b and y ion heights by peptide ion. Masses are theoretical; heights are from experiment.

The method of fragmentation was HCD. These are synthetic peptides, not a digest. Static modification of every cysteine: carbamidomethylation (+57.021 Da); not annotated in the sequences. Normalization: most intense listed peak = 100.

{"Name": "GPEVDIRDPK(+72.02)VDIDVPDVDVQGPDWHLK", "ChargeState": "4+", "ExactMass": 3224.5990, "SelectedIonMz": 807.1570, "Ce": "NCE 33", "mz_values": [147.113, 155.081, 260.197, 284.124, 383.193, 397.256, 398.211, 426.722, 498.219, 541.274, 583.335, 590.304, 639.838, 647.333, 697.352, 753.373, 767.405, 795.415, 802.907, 811.407, 852.436, 860.941, 882.432, 909.468, 980.495, 981.501, 1079.563, 1123.563, 1179.600, 1194.590, 1278.669, 1393.696, 1408.686, 1505.738, 1621.807, 1720.875], "intensity_values": [20, 38, 12, 50, 13, 21, 7, 6, 10, 7, 27, 11, 11, 6, 22, 33, 9, 29, 7, 31, 100, 7, 22, 14, 19, 8, 25, 7, 9, 32, 13, 15, 15, 46, 13, 14], "ion": ["y1+", "b2+", "y2+", "b3+", "b4+", "y3+", "y6++", "y7++", "b5+", "b14+++", "y4+", "b10++", "b11++", "y11++", "b12++", "y13++", "b7+", "y6+", "y14++", "b14++", "y7+", "b15++", "b8+", "b16++", "y8+", "y25+++", "y9+", "b20++", "b10+", "y10+", "b11+", "b12+", "y12+", "y13+", "b14+", "b15+"]}

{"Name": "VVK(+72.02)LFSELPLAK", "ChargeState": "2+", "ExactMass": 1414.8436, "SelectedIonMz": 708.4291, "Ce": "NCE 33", "mz_values": [147.113, 199.144, 218.150, 331.234, 399.260, 428.287, 512.344, 541.371, 609.361, 659.413, 670.413, 757.445, 875.487, 904.514, 988.571, 1017.598, 1085.624, 1217.714], "intensity_values": [7, 13, 15, 4, 63, 100, 5, 15, 2, 1, 9, 32, 5, 73, 2, 58, 3, 26], "ion": ["y1+", "b2+", "y2+", "y3+", "b3+", "y4+", "b4+", "y5+", "y10++", "b5+", "y6+", "y7+", "b7+", "y8+", "b8+", "y9+", "b9+", "y10+"]}

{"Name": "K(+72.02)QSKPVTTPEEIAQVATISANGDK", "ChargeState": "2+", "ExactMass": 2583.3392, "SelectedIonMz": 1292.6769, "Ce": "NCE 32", "mz_values": [262.140, 319.161, 329.182, 416.214, 433.204, 504.241, 544.309, 591.273, 704.357, 740.430, 805.405, 854.959, 876.442, 941.002, 942.525, 1039.578, 1085.073, 1103.569, 1174.606, 1410.747, 1481.785, 1545.776, 1642.828, 1743.876, 1779.949, 1844.924, 1880.996, 1994.080], "intensity_values": [6, 15, 100, 38, 11, 22, 15, 92, 2, 42, 17, 7, 8, 10, 36, 8, 17, 5, 36, 50, 8, 5, 49, 9, 18, 6, 25, 21], "ion": ["y2+", "y3+", "b2+", "b3+", "y4+", "y5+", "b4+", "y6+", "y7+", "b6+", "y8+", "b15++", "y9+", "b17++", "b8+", "b9+", "y21++", "y11+", "y12+", "b12+", "b13+", "y15+", "y16+", "y17+", "b16+", "y18+", "b17+", "b18+"]}

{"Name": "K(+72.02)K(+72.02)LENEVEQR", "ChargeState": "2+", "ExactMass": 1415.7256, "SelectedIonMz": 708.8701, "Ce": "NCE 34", "mz_values": [175.119, 303.178, 401.239, 432.220, 514.324, 531.289, 608.812, 643.366, 660.331, 774.374, 903.417, 1016.501, 1216.617], "intensity_values": [16, 16, 28, 10, 13, 11, 2, 3, 8, 21, 38, 100, 24], "ion": ["y1+", "y2+", "b2+", "y3+", "b3+", "y4+", "y9++", "b4+", "y5+", "y6+", "y7+", "y8+", "y9+"]}

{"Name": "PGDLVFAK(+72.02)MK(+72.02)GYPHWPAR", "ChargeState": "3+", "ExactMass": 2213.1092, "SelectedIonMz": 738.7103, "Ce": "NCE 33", "mz_values": [155.081, 175.119, 270.108, 343.209, 383.193, 492.246, 529.288, 763.400, 983.485, 1031.523, 1314.641], "intensity_values": [6, 100, 25, 12, 10, 5, 7, 15, 11, 6, 9], "ion": ["b2+", "y1+", "b3+", "y3+", "b4+", "y8++", "y4+", "y6+", "y8+", "b9+", "y10+"]}